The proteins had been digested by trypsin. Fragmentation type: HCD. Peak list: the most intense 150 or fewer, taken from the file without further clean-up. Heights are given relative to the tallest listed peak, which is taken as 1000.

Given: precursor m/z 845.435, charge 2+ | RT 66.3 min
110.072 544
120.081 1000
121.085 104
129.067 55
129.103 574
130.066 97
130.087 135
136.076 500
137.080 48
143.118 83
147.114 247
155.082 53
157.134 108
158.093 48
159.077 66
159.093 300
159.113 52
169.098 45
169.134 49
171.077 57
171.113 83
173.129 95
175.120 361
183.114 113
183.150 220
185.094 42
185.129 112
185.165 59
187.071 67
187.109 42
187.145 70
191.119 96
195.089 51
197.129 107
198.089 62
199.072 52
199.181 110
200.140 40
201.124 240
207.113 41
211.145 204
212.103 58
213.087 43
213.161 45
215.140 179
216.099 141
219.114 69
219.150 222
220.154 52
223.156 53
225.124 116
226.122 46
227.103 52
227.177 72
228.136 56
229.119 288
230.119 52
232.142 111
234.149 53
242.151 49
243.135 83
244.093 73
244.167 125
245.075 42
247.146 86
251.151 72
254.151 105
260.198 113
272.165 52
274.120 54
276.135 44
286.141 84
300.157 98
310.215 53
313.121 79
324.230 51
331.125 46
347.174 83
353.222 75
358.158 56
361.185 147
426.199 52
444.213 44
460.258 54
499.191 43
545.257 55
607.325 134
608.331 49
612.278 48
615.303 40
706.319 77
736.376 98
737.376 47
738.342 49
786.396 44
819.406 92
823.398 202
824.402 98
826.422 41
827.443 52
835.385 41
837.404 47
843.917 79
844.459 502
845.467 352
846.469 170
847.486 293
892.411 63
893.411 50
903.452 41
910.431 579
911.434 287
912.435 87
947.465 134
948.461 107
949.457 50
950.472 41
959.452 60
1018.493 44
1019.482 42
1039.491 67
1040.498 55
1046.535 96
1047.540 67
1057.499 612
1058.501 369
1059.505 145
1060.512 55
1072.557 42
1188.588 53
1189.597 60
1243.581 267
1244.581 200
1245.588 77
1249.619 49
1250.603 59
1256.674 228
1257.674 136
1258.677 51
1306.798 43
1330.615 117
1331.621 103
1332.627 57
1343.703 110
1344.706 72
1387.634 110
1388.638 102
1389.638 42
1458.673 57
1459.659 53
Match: AFQSPLVQLMVEN(deam)GR
Match probability: 0.35
Other candidates: other, probability 0.65
Ions assigned:
- 120.081: imm(F)
- 121.085: imm(F) 13C
- 158.093: y1-NH3
- 175.120: y1
- 191.119: a2
- 219.114: b2
- 232.142: y2
- 347.174: b3
- 706.319: y6
- 819.406: y7
- 947.465: y8
- 948.461: y8 13C
- 949.457: y8 13C2
- 1046.535: y9
- 1047.540: y9 13C
- 1256.674: y11
- 1257.674: y11 13C
- 1258.677: y11 13C2
- 1343.703: b12
- 1344.706: b12 13C